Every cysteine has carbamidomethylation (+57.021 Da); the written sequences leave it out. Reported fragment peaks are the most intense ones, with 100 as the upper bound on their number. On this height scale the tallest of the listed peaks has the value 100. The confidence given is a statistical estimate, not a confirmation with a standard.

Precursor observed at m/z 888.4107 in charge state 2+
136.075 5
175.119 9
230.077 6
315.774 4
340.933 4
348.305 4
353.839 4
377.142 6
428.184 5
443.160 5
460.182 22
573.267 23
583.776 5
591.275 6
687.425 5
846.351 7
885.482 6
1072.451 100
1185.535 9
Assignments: -
Proposed peptides: unknown
Observed mass: 1774.807 Da

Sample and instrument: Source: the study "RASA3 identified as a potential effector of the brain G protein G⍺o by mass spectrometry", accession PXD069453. Sampled organism(s): Mus musculus. Sample details: material: whole brain lysate immunoprecipitate; treatment: control IgG IP; extract: gel plug in-gel tryptic digest. The protein sample was treated with trypsin for digestion. The measurements used Q Exactive Plus as the mass spectrometer and HCD for fragmentation.